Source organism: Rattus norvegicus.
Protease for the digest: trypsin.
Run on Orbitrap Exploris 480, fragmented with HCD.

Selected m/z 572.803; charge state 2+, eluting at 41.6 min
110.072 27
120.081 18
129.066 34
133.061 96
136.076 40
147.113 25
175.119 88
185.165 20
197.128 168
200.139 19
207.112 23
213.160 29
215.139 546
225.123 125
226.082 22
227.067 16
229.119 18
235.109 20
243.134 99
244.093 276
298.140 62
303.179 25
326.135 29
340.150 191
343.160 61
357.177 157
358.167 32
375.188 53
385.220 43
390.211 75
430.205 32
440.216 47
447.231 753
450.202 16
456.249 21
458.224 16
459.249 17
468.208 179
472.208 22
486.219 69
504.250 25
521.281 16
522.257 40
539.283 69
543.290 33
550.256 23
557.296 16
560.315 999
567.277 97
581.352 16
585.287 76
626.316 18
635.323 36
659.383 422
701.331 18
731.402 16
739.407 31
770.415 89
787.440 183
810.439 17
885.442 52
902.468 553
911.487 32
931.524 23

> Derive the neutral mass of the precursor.
The value is 1143.591 Da, the product of (m/z − 1.00728) and 2.

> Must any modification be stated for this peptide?
Nope.

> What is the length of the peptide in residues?
It has 10 residues.

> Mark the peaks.
- 175.12: y1
- 303.18: y2
- 390.21: y3
- 447.23: y4
- 560.32: y5
- 659.38: y6
- 787.44: y7
- 902.47: y8
- 243.13: b2
- 486.22: b4
- 585.29: b5
- 430.21: y4-NH3
- 543.29: y5-NH3
- 770.42: y7-NH3
- 385.22: y7-H2O 2+
- 885.44: y8-NH3
- 225.12: b2-H2O
- 340.15: b3-H2O
- 468.21: b4-H2O
- 567.28: b5-H2O
- 215.14: a2
- 458.22: a4
- 557.30: a5
- 185.17: internal-VI-CO
- 213.16: internal-VI
- 229.12: internal-ID
- 244.09: internal-DQ
- 343.16: internal-DQV
- 357.18: internal-IDQ

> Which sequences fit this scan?
#1 EIDQVIGSQR, 99%

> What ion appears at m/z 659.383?
The ion at m/z 659.383 is y6, corresponding to the last 6 residues (VIGSQR), charge 1+.